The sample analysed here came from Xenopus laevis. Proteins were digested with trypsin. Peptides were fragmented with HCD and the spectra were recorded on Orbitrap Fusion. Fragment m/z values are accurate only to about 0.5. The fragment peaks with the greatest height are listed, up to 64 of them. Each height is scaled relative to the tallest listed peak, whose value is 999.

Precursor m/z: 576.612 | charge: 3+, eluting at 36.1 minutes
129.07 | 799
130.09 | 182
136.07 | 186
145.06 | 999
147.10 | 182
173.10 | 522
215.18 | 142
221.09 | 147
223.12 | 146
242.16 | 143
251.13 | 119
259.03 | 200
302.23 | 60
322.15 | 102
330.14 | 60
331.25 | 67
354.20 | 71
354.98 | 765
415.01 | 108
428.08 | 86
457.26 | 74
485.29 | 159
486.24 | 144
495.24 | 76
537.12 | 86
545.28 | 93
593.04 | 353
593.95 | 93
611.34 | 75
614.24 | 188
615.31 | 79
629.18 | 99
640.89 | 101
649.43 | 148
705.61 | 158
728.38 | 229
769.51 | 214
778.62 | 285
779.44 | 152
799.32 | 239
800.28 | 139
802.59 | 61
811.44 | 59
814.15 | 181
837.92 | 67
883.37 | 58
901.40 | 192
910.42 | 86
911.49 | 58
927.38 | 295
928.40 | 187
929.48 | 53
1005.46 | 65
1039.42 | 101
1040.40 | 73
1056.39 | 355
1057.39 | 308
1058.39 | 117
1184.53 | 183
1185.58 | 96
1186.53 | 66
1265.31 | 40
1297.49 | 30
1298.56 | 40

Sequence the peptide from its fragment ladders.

The precursor sits at m/z 576.612 with charge 3+, so the neutral mass is 1726.814 Da.

y series (read from the C-terminus; start 19.018, water plus a proton):
y2 322.15: +303.13 = a gap (could be F + R, or M(+15.99) + R, in either order)
y3 485.29: +163.14 = Y
y4 614.24: +128.95 = E
y5 728.38: +114.14 = N
y6 799.32: +70.94 = A
y7 927.38: +128.06 = K/Q
y8 1056.39: +129.01 = E
y9 1184.53: +128.14 = K/Q
y10 1297.49: +112.96 = L/I
Between the last y ion and the whole peptide (MH+): 430.33 = a gap that this step does not resolve

b series, read from the N-terminus, starting from a proton (1.007):
b2 173.10: +172.09 = a gap (could be A + T, or D + G, in either order)
b3 302.23: +129.13 = E

Across the two ladders, b 302.23 to the complement of y 1297.49: 129.11 = E

What the steps support is [172.09]EEL(K/Q)E(K/Q)ANEY[303.13]; they leave the rest open. Mass does not tell L from I, so L stands for either.

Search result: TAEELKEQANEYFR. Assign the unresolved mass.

172.09 Da is TA, whose residues add up to 172.085.
303.13 Da is FR, whose residues add up to 303.170.
Total: 1726.816 Da calculated, 1726.814 Da from the precursor.

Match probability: 99%
Ion assignments:
ion	m/z
imm(Y)	136.07
a2	145.06
b2	173.10
b3	302.23
y2	322.15
y3	485.29
y9 2+	593.04
y4	614.24
y4 M+1	615.31
y10 2+	649.43
y5	728.38
y12-H2O 2+	769.51
y12 2+	778.62
y6	799.32
y6 M+1	800.28
y13 2+	814.15
y7	927.38
y7 M+1	928.40
y8-NH3	1039.42
y8-NH3 M+1	1040.40
y8	1056.39
y9	1184.53
y9 M+1	1185.58
y10	1297.49